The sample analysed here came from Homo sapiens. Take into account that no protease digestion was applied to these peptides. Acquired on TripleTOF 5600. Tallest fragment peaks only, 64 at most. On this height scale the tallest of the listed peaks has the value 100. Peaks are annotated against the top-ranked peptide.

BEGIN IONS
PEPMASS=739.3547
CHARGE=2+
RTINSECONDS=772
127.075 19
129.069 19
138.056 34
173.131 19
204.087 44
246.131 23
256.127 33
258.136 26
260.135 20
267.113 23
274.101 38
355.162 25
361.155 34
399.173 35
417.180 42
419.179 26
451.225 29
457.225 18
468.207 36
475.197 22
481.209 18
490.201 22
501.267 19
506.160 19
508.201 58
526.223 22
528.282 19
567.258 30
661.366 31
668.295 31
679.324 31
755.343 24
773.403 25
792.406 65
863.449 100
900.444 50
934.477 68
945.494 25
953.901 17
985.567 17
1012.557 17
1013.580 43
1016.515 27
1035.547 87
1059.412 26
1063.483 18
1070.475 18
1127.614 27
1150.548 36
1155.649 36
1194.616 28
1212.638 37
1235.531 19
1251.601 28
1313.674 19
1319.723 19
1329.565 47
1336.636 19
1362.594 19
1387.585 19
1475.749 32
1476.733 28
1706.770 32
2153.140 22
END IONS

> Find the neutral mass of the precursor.
1476.695 Da, which is the difference m/z − 1.00728 multiplied by 2.

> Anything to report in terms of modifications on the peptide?
No, none to report.

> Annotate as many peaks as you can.
661.366: y6, 792.406: y7 +M, 863.449: y8 +A, 934.477: y9 +A, 1035.547: y10 +T, 1150.548: y11 +D, 1251.601: y12 +T, 567.258: y11-NH3^2, 526.223: b5-H2O, 668.295: b7-H2O, 1329.565: b13-NH3

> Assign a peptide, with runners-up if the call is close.
EPTDTAAMARTSNL 99%

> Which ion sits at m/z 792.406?
m/z: 792.406 | Ion: y7 | Description: the last 7 residues (MARTSNL), charge 1+